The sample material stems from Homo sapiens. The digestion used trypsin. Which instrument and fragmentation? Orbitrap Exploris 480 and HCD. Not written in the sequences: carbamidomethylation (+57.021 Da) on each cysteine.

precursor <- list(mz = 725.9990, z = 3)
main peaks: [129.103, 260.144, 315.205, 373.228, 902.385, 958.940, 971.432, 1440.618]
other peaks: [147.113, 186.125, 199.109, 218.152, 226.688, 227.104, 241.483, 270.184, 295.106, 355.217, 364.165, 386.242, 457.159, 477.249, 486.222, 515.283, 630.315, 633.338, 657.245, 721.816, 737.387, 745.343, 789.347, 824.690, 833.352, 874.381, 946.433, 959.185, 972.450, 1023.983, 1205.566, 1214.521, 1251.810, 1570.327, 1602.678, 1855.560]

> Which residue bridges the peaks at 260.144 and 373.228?
Peak-to-peak difference 113.084; matches leucine or isoleucine (L/I), residue mass 113.084.

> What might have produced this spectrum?
* MKLPEHPEGGEPEDDEAPAK, 99%

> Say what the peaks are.
129.103	y1-H2O
147.113	y1
199.109	int PE-CO
218.152	y2
227.104	int PE
260.144	b2
315.205	y3
355.217	b3-H2O
364.165	y7-H2O++
373.228	b3
386.242	y4
457.159	int PEDD
477.249	int LPEH
486.222	y9++
515.283	y5
630.315	y6
745.343	y7
789.347	y15++
874.381	y8
902.385	y17++
958.940	y18++
971.432	y9
1205.566	b11
1214.521	y12
1440.618	y14

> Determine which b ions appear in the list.
b2, b3 and b11.

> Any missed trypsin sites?
Count: 1. Location: after K2.